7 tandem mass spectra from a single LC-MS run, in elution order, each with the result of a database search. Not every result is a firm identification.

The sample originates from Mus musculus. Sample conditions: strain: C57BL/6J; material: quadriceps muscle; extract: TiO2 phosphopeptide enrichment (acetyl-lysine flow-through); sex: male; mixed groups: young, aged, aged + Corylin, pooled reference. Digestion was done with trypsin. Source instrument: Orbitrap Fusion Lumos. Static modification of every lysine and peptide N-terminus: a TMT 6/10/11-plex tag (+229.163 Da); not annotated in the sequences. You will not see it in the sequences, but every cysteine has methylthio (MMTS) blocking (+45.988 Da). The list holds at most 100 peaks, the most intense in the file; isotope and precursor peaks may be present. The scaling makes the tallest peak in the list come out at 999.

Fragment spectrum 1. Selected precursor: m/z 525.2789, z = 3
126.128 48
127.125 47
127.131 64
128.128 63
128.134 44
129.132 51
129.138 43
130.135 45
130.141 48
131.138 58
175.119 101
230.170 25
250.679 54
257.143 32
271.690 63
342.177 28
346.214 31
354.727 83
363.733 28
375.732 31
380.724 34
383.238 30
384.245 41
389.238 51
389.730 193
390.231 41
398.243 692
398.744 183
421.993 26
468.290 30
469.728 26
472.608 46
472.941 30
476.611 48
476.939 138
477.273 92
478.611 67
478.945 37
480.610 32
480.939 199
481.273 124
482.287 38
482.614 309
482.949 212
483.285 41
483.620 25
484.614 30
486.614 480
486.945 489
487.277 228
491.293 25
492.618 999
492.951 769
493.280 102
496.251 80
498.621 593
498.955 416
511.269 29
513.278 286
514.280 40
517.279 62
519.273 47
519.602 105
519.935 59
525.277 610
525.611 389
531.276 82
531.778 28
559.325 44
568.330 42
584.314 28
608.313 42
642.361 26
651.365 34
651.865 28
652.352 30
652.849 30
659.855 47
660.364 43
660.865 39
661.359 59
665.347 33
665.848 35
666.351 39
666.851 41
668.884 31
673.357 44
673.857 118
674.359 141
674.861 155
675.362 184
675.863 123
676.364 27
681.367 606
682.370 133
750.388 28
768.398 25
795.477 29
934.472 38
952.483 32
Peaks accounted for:
- y1, 175.119
- y5, 513.278
- y5^2, 257.143
- y6, 584.314
- y7, 681.367
- b2^2, 271.690
- b4^2, 363.733
- b7^2, 531.276
- b9^2, 608.313
- y3-17, 342.177
- y5-17, 496.251
- y8-98, 750.388
- y10-98, 934.472
- b4-18^2, 354.727
- b5-98, 795.477
- b5-98^2, 398.243
- b7-98^2, 482.287
- b9-98^2, 559.325
- b11-98^2, 651.365
- prec-98^3, 492.618
- prec-18^3, 519.273
- prec-17^3, 519.602
- prec^3, 525.277
- tag ion, 230.170
- reporter, 126.128
- reporter, 127.125
- reporter, 127.131
- reporter, 128.128
- reporter, 128.134
- reporter, 129.132
- reporter, 129.138
- reporter, 130.135
- reporter, 130.141
- reporter, 131.138
- b5-98^2 13C, 398.744
- prec-98^3 13C, 492.951
- prec-98^3 13C2, 493.280
- y5 13C, 514.280
- prec-17^3 13C, 519.935
- prec^3 13C, 525.611
- b7^2 13C, 531.778
- b11-98^2 13C, 651.865
- y7 13C, 682.370
Top candidate: RRPSS[Phospho]PAPGPSR [60%]; alternatively RRPS[Phospho]SPAPGPSR [40%]
These differ only in where the modification sits.

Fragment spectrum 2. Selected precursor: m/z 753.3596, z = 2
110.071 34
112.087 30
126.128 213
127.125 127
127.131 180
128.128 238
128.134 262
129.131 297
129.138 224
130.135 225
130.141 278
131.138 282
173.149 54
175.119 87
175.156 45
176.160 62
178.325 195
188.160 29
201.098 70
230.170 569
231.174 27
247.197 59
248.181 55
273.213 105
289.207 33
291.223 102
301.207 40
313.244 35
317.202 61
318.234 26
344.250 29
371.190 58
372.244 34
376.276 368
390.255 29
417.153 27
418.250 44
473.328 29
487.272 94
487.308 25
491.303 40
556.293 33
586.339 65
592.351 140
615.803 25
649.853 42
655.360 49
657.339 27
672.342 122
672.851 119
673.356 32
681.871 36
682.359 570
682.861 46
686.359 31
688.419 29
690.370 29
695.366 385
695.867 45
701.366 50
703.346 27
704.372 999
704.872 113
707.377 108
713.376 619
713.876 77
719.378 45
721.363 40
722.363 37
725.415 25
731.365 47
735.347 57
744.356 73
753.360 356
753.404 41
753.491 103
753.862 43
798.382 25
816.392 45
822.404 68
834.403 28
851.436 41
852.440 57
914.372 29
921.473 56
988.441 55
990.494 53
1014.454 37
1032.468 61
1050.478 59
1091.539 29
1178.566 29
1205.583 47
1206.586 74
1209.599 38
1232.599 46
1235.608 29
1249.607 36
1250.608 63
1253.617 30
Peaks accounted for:
- y1, 376.276
- y2, 491.303
- y3, 592.351
- y4, 707.377
- y5, 822.404
- y6, 921.473
- b1, 317.202
- b2, 418.250
- b6, 914.372
- y7-98, 990.494
- y8-98, 1091.539
- b3-98, 487.272
- b4-98, 586.339
- b5-98, 701.366
- b6-98, 816.392
- b8-98, 1032.468
- a1, 289.207
- a2, 390.255
- prec-98^2, 704.372
- prec-18^2, 744.356
- prec^2, 753.360
- tag ion, 230.170
- reporter, 126.128
- reporter, 127.125
- reporter, 127.131
- reporter, 128.128
- reporter, 128.134
- reporter, 129.131
- reporter, 129.138
- reporter, 130.135
- reporter, 130.141
- reporter, 131.138
- tag ion 13C, 231.174
- prec-98^2 13C, 704.872
- prec^2 13C, 753.862
Top candidate: STS[Phospho]VDDTDK [99%]

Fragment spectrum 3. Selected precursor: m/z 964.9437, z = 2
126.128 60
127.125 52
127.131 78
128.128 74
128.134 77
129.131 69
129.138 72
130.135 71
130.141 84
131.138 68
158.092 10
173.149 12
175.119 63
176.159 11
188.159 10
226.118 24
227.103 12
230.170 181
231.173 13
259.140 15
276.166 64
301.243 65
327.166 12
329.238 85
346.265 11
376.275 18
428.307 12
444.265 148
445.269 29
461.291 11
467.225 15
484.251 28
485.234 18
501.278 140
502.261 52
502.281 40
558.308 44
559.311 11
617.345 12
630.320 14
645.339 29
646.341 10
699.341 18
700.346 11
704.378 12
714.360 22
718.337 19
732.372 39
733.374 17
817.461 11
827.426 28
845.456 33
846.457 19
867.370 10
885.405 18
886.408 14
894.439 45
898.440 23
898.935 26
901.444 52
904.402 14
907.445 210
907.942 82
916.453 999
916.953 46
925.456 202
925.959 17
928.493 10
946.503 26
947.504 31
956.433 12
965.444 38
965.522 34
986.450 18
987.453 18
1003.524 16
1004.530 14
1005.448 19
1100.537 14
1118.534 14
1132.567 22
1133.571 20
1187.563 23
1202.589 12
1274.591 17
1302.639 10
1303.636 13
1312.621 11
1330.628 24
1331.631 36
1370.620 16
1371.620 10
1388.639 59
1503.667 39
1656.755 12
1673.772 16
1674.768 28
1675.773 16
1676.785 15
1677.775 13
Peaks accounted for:
- y1, 175.119
- y2, 276.166
- y4, 501.278
- y5, 630.320
- b1, 329.238
- b2, 444.265
- b3, 558.308
- b4, 645.339
- b5, 732.372
- b6, 845.456
- b7, 946.503
- b8, 1003.524
- b9, 1132.567
- y1-17, 158.092
- y2-17, 259.140
- y4-17, 484.251
- y6-98, 699.341
- y8-98, 885.405
- y9-98, 986.450
- b5-18, 714.360
- b7-18, 928.493
- b11-98, 1330.628
- a1, 301.243
- a4, 617.345
- a5, 704.378
- a6, 817.461
- prec-17^2, 956.433
- PQT internal, 327.166
- tag ion, 230.170
- reporter, 126.128
- reporter, 127.125
- reporter, 127.131
- reporter, 128.128
- reporter, 128.134
- reporter, 129.131
- reporter, 129.138
- reporter, 130.135
- reporter, 130.141
- reporter, 131.138
- tag ion 13C, 231.173
- b2 13C, 445.269
- y4 13C, 502.281
- b3 13C, 559.311
- b4 13C, 646.341
- y6-98 13C, 700.346
- b5 13C, 733.374
- b6 13C, 846.457
- y8-98 13C, 886.408
- y9-98 13C, 987.453
- b8 13C, 1004.530
- b9 13C, 1133.571
- b11-98 13C, 1331.631
Top candidate: VDNSSLTGES[Phospho]EPQTR [99%]

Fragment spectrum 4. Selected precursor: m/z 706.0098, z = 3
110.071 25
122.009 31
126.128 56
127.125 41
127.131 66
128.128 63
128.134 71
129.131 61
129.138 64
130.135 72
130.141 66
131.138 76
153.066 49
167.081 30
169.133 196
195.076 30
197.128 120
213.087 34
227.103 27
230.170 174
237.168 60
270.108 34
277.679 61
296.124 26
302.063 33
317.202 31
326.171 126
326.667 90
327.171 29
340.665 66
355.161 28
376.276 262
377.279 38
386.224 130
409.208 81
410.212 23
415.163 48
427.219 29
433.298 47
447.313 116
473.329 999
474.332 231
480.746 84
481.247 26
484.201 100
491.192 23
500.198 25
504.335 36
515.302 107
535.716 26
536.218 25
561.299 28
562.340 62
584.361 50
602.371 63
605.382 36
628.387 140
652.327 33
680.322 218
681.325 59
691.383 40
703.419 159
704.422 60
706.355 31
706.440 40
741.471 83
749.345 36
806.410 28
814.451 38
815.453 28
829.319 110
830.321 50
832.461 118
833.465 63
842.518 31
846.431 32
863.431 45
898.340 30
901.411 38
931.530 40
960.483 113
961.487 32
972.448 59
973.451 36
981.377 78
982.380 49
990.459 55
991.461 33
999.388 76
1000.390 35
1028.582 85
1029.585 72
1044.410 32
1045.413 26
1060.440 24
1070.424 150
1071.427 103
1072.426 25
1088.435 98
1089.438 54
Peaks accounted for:
- y1, 376.276
- y2, 473.329
- y2^2, 237.168
- y3, 602.371
- y4, 703.419
- y5, 832.461
- y6, 931.530
- y7, 1028.582
- b1, 317.202
- b2, 484.201
- b4, 680.322
- b5, 829.319
- b8, 1088.435
- y3-18, 584.361
- y5-18, 814.451
- b2-98, 386.224
- b6-18, 898.340
- b7-18, 999.388
- b8-98, 990.459
- b8-18, 1070.424
- a4, 652.327
- a8, 1060.440
- PV-28 internal, 169.133
- PV internal, 197.128
- EP internal, 227.103
- PVE internal, 326.171
- PVET internal, 427.219
- tag ion, 230.170
- reporter, 126.128
- reporter, 127.125
- reporter, 127.131
- reporter, 128.128
- reporter, 128.134
- reporter, 129.131
- reporter, 129.138
- reporter, 130.135
- reporter, 130.141
- reporter, 131.138
- y1 13C, 377.279
- y2 13C, 474.332
- b4 13C, 681.325
- y4 13C, 704.422
- y5-18 13C, 815.453
- b5 13C, 830.321
- y5 13C, 833.465
- b8-98 13C, 991.461
- b7-18 13C, 1000.390
- y7 13C, 1029.585
- b8-18 13C, 1071.427
- b8-18 13C2, 1072.426
- b8 13C, 1089.438
Top candidate: SS[Phospho]PVCSTAPVETEPK [98%]

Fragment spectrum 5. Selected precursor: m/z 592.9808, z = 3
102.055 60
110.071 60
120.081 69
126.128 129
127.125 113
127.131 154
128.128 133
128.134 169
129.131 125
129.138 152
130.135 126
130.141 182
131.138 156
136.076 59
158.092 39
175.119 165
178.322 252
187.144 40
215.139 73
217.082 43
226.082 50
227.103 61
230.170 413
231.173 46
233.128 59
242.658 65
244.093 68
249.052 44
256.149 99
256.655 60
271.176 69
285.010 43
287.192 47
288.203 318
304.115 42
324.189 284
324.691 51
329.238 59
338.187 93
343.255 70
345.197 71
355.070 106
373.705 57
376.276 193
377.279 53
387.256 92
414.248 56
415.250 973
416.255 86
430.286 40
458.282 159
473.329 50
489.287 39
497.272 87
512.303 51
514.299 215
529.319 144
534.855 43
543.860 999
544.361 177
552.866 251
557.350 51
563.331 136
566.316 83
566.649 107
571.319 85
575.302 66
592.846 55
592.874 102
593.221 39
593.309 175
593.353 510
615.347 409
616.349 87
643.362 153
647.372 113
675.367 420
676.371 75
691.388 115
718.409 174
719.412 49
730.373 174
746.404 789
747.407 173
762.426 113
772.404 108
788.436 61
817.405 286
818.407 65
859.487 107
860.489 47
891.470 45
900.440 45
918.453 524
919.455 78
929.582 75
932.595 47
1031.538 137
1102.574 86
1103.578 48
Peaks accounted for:
- y1, 175.119
- y2, 288.203
- y4, 514.299
- y5, 615.347
- y6, 730.373
- y7, 817.405
- y8, 918.453
- y9, 1031.538
- y10, 1102.574
- b1, 287.192
- b2, 415.250
- b3, 512.303
- b4, 675.367
- b5, 746.404
- b6, 859.487
- y1-17, 158.092
- y2-17, 271.176
- y4-17, 497.272
- y8-18, 900.440
- a2, 387.256
- a4, 647.372
- a5, 718.409
- IT-28 internal, 187.144
- IT internal, 215.139
- DT internal, 217.082
- PE internal, 227.103
- TSD internal, 304.115
- imm. E, 102.055
- imm. Y, 136.076
- tag ion, 230.170
- reporter, 126.128
- reporter, 127.125
- reporter, 127.131
- reporter, 128.128
- reporter, 128.134
- reporter, 129.131
- reporter, 129.138
- reporter, 130.135
- reporter, 130.141
- reporter, 131.138
- tag ion 13C, 231.173
- b2 13C, 416.255
- y5 13C, 616.349
- b4 13C, 676.371
- a5 13C, 719.412
- b5 13C, 747.407
- y7 13C, 818.407
- b6 13C, 860.489
- y8 13C, 919.455
- y10 13C, 1103.578
Top candidate: GQPYAITSDTPELR [99%]

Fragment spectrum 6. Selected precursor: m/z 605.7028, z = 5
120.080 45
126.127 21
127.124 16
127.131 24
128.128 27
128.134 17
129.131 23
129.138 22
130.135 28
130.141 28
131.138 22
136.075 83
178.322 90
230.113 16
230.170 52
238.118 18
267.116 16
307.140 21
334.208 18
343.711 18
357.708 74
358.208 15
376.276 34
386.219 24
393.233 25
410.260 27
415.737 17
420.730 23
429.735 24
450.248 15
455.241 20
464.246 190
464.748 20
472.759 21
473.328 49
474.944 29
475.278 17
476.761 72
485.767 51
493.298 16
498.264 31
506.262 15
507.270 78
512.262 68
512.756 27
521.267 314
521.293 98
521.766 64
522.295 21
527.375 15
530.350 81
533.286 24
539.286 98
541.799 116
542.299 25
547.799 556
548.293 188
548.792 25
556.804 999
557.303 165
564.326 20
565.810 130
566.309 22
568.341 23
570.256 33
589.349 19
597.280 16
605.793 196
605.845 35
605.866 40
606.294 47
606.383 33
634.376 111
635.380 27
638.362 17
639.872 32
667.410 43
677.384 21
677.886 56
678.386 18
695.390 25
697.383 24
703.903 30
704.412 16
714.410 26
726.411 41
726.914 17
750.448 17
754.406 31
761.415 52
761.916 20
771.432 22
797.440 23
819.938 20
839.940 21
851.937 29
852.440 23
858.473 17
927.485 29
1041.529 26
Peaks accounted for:
- y1, 376.276
- y2, 473.328
- y3, 530.350
- y4, 667.410
- y4^2, 334.208
- y8^2, 564.326
- b1, 393.233
- b2, 521.293
- b3, 634.376
- b4, 797.440
- y5-64, 750.448
- a2, 493.298
- imm. F, 120.080
- imm. Y, 136.075
- tag ion, 230.170
- reporter, 126.127
- reporter, 127.124
- reporter, 127.131
- reporter, 128.128
- reporter, 128.134
- reporter, 129.131
- reporter, 129.138
- reporter, 130.135
- reporter, 130.141
- reporter, 131.138
- b2 13C, 522.295
- b3 13C, 635.380
Top candidate: YQLYTGAEPTTS[Phospho]EFTVLM[Oxidation]HGPK [30%]; alternatively YQLYTGAEPT[Phospho]TSEFTVLM[Oxidation]HGPK [25%]; alternatively YQLYTGAEPTT[Phospho]SEFTVLM[Oxidation]HGPK [20%]; alternatively YQLYT[Phospho]GAEPTTSEFTVLM[Oxidation]HGPK [5%]
These differ only in where the modification sits.

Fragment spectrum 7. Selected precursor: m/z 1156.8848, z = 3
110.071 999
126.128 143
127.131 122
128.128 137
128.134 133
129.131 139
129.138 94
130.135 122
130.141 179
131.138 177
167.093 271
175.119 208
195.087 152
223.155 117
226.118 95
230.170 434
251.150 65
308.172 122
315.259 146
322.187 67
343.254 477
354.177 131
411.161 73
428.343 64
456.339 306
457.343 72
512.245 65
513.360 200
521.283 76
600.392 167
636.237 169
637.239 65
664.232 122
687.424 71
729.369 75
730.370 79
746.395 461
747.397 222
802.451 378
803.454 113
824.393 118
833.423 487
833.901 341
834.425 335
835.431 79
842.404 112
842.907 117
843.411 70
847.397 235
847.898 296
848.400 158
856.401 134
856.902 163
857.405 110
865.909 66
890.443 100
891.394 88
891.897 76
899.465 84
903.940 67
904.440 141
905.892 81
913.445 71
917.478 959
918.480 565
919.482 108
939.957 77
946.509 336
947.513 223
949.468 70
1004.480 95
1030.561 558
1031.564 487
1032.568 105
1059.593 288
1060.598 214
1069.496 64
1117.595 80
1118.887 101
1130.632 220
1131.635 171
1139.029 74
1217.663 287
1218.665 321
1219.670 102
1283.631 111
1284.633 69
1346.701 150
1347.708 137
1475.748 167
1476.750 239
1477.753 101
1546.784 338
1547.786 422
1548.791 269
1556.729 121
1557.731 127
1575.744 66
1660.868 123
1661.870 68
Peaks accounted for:
- y1, 175.119
- y2, 322.187
- y4, 521.283
- y6, 746.395
- y7, 833.423
- y8, 946.509
- y9, 1059.593
- y10, 1130.632
- y11, 1217.663
- y12, 1346.701
- y13, 1475.748
- y14, 1546.784
- b1, 343.254
- b2, 456.339
- b3, 513.360
- b4, 600.392
- b5, 687.424
- b6, 802.451
- b7, 917.478
- b8, 1030.561
- b9, 1117.595
- y6-17, 729.369
- b7-18, 899.465
- b15-98^2, 856.401
- a1, 315.259
- a2, 428.343
- GH-28 internal, 167.093
- GH internal, 195.087
- HI-28 internal, 223.155
- PQ internal, 226.118
- HI internal, 251.150
- GHI internal, 308.172
- PQQ internal, 354.177
- SEGH internal, 411.161
- imm. H, 110.071
- tag ion, 230.170
- reporter, 126.128
- reporter, 127.131
- reporter, 128.128
- reporter, 128.134
- reporter, 129.131
- reporter, 129.138
- reporter, 130.135
- reporter, 130.141
- reporter, 131.138
- b2 13C, 457.343
- y6 13C, 747.397
- b6 13C, 803.454
- y7 13C, 834.425
- y7 13C2, 835.431
- b15-98^2 13C, 856.902
- b15-98^2 13C2, 857.405
- b7 13C, 918.480
- b7 13C2, 919.482
- y8 13C, 947.513
- b8 13C, 1031.564
- b8 13C2, 1032.568
- y9 13C, 1060.598
- y10 13C, 1131.635
- y11 13C, 1218.665
- y11 13C2, 1219.670
- y12 13C, 1347.708
- y13 13C, 1476.750
- y13 13C2, 1477.753
- y14 13C, 1547.786
- y14 13C2, 1548.791
Top candidate: LLGSSDDLSS[Phospho]DSEGHIAEESALLSPQQAFR [55%]; alternatively LLGSSDDLSSDS[Phospho]EGHIAEESALLSPQQAFR [40%]
These differ only in where the modification sits.